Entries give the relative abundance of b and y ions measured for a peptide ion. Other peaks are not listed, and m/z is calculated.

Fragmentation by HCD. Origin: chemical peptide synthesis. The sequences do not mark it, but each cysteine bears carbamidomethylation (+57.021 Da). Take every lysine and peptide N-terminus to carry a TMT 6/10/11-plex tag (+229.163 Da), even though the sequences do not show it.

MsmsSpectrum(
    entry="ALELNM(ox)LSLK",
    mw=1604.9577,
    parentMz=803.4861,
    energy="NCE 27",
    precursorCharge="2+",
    masses=np.array([301.207, 376.276, 414.291, 489.360, 543.334, 576.392, 656.418, 689.476, 770.461, 917.496, 950.554, 1030.580, 1063.638, 1117.612, 1192.681, 1230.697, 1305.765]),
    heights=np.array([559, 999, 559, 370, 939, 619, 509, 320, 420, 190, 360, 240, 410, 200, 310, 240, 250]),
    annotation=["b(1)", "y(1)", "b(2)", "y(2)", "b(3)", "y(3)", "b(4)", "y(4)", "b(5)", "b(6)", "y(6)", "b(7)", "y(7)", "b(8)", "y(8)", "b(9)", "y(9)"]
)

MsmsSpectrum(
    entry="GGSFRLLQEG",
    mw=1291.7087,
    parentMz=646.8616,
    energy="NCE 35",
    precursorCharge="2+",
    masses=np.array([205.082, 287.192, 333.140, 367.711, 424.253, 431.245, 480.795, 544.824, 559.309, 578.314, 609.346, 862.478, 1006.532]),
    heights=np.array([145, 254, 272, 944, 309, 545, 291, 654, 91, 400, 999, 164, 145]),
    annotation=["y(2)", "b(1)", "y(3)", "b(5)^2", "b(6)^2", "b(3)", "b(7)^2", "b(8)^2", "y(5)", "b(4)", "b(9)^2", "y(7)", "y(9)"]
)

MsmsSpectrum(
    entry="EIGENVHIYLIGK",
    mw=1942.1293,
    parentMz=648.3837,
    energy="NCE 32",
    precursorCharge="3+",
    masses=np.array([359.213, 376.276, 433.297, 472.297, 504.769, 529.318, 536.839, 546.381, 561.311, 642.843, 658.361, 659.465, 699.385, 755.927, 772.404, 784.438, 822.529, 871.472, 935.613, 1008.531, 1072.672]),
    heights=np.array([20, 80, 390, 20, 999, 10, 50, 380, 440, 380, 40, 260, 200, 40, 210, 10, 579, 539, 180, 40, 20]),
    annotation=["b(1)", "y(1)", "y(2)", "b(2)", "b(7)^2", "b(3)", "y(7)^2", "y(3)", "b(8)^2", "b(9)^2", "b(4)", "y(4)", "b(10)^2", "b(11)^2", "b(5)", "b(12)^2", "y(5)", "b(6)", "y(6)", "b(7)", "y(7)"]
)

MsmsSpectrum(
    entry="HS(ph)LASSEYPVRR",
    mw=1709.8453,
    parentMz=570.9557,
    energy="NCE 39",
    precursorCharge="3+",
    masses=np.array([175.119, 184.118, 264.174, 324.159, 331.220, 345.706, 359.678, 367.229, 410.227, 430.288, 453.743, 497.259, 527.341, 532.778, 589.320, 690.405, 906.479]),
    heights=np.array([999, 50, 250, 70, 60, 649, 30, 130, 50, 30, 60, 60, 250, 60, 80, 90, 40]),
    annotation=["y(1)", "b(1)^2", "y(4)^2", "b(3)^2", "y(2)", "y(5)^2", "b(4)^2", "b(1)", "y(6)^2", "y(3)", "y(7)^2", "y(8)^2", "y(4)", "y(9)^2", "y(10)^2", "y(5)", "y(7)"]
)

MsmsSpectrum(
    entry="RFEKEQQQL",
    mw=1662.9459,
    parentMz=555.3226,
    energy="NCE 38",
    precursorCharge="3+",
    masses=np.array([132.102, 193.639, 260.160, 331.695, 386.271, 510.324, 574.845, 638.874, 662.382, 702.904, 766.933]),
    heights=np.array([339, 203, 152, 169, 169, 152, 949, 762, 136, 999, 203]),
    annotation=["y(1)", "b(1)^2", "y(2)", "b(3)^2", "b(1)", "b(4)^2", "b(5)^2", "b(6)^2", "b(3)", "b(7)^2", "b(8)^2"]
)

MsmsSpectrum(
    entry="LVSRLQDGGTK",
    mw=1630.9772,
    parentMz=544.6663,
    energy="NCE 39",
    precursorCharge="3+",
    masses=np.array([239.165, 343.254, 376.276, 399.774, 442.323, 463.803, 477.323, 521.316, 529.355, 534.345, 549.827, 552.322, 578.338, 591.366, 595.838, 628.862, 645.372, 706.393, 798.540, 834.452, 947.536, 1041.625]),
    heights=np.array([10, 190, 260, 20, 260, 70, 100, 999, 110, 150, 30, 20, 30, 889, 80, 50, 200, 300, 20, 80, 60, 20]),
    annotation=["y(2)^2", "b(1)", "y(1)", "b(5)^2", "b(2)", "b(6)^2", "y(2)", "b(7)^2", "b(3)", "y(3)", "b(8)^2", "y(8)^2", "b(9)^2", "y(4)", "y(9)^2", "b(10)^2", "y(10)^2", "y(5)", "b(5)", "y(6)", "y(7)", "b(7)"]
)